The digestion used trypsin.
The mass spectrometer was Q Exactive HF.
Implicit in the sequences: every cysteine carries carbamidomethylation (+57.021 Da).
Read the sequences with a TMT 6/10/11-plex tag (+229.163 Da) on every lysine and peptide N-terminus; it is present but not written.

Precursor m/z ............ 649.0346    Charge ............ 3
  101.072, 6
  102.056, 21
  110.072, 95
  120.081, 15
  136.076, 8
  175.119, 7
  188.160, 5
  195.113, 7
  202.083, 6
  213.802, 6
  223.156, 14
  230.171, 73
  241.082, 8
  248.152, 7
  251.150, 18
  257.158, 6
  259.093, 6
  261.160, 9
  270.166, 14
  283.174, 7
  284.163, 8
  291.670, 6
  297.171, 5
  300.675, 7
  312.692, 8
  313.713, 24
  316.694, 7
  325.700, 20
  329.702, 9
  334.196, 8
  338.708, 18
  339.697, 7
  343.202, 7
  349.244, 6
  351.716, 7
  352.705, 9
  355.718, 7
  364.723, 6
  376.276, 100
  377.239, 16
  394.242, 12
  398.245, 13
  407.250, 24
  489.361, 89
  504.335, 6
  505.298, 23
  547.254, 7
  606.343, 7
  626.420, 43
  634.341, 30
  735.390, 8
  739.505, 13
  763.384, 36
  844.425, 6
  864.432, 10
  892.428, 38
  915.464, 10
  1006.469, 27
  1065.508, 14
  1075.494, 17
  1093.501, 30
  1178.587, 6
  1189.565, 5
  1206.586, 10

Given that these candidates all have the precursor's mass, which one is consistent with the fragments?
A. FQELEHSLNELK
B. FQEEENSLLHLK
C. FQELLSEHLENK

Result: B, FQEEENSLLHLK.

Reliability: very strong, 99%
Interpreted peaks:
101.072	immonium Q
102.056	immonium E
110.072	immonium H
120.081	immonium F
202.083	internal NS
223.156	internal LH-CO
230.171	intact tag
241.082	internal EE-H2O
251.150	internal LH
259.093	internal EE
313.713	y3++
349.244	a1
376.276	y1
377.239	b1
489.361	y2
505.298	b2
606.343	a3
626.420	y3
634.341	b3
735.390	a4
739.505	y4
763.384	b4
864.432	a5
892.428	b5
1006.469	b6
1065.508	a7
1075.494	b7-H2O
1093.501	b7
1178.587	a8
1189.565	b8-NH3
1206.586	b8